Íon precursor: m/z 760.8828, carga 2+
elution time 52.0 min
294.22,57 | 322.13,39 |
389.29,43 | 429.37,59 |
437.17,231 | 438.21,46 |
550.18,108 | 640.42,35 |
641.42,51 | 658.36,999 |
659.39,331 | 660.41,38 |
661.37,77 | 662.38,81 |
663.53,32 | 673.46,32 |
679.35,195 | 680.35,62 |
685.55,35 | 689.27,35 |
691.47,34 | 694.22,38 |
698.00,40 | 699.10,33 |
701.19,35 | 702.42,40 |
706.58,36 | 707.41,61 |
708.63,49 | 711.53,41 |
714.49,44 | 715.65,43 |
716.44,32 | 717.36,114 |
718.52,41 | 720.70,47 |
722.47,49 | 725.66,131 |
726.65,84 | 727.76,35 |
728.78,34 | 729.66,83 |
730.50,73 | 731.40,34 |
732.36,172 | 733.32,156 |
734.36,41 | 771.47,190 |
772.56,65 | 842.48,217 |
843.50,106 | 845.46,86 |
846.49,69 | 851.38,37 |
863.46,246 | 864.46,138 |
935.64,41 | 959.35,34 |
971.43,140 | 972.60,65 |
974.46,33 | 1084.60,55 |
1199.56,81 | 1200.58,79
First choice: [+57.0215]-TYDLEALPTANQK [more likely than not]
Neutral mass: 1519.751 Da
Peak identities: 389.29 [y3 +NQK], 658.36 [y6 +PTA], 771.47 [y7 +L], 842.48 [y8 +A], 971.43 [y9 +E], 1084.60 [y10 +L], 1199.56 [y11 +D], 322.13 [b2 +[+57.0215]-TY], 437.17 [b3 +D], 550.18 [b4 +L], 679.35 [b5 +E], 863.46 [b7 +AL], 640.42 [y6-H2O], 641.42 [y6-NH3], 661.37 [b5-H2O], 732.36 [b6-H2O], 845.46 [b7-H2O], 294.22 [a2], 438.21 [b3 13C], 659.39 [y6 13C], 680.35 [b5 13C], 772.56 [y7 13C], 843.50 [y8 13C], 864.46 [b7 13C], 972.60 [y9 13C]

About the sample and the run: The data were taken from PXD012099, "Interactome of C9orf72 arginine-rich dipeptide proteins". The sample is from Drosophila melanogaster. Sample details: material: brain (adult neurons); genotype: elavGS-driven polyGR (90-100 repeats) with GSTAP tag; treatment: bait: polyGR; extract: tandem affinity purification (GSTAP). Peptides were produced with trypsin as the protease. Measured on LTQ Orbitrap Velos (CID). Fragment m/z values are accurate only to about 0.5.